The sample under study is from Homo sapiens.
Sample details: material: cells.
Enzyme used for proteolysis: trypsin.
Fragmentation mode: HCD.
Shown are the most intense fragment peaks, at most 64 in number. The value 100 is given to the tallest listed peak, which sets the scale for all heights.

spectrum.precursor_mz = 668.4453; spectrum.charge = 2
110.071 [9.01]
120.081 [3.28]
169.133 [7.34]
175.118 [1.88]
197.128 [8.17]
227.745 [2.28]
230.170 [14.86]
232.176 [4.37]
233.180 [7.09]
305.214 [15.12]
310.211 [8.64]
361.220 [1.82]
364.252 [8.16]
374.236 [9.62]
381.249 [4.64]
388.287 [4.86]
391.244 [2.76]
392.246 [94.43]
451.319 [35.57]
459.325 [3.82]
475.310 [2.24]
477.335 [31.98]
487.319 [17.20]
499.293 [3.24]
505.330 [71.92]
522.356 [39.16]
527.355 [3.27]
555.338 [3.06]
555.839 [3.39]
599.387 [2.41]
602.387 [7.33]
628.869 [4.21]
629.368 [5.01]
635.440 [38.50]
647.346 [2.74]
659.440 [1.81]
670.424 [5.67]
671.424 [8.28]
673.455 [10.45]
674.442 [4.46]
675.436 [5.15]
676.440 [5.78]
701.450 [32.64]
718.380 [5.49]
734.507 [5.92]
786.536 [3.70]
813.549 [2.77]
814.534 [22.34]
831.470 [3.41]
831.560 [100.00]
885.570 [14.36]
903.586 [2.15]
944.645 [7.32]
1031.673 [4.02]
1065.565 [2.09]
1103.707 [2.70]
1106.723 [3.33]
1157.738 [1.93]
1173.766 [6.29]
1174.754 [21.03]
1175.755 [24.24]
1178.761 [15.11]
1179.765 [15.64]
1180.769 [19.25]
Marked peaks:
169.13  int. PV-28
197.13  int. PV
305.21  cleaved tag
310.21  int. IPV
364.25  a1
381.25  int. PVLA
392.25  b1
451.32  y1
477.34  a2
487.32  b2-18
505.33  b2
522.36  y2
602.39  b3
635.44  y3
659.44  prec-18^2
673.46  a4
701.45  b4
734.51  y4
786.54  a5
814.53  b5
831.56  y5
885.57  b6
944.65  y6
What it could be:
1. (tmtpro)-SIPVLAK(tmtpro) (prob. 0.80)
2. (tmtpro)-SLPVLAK(tmtpro) (prob. 0.15)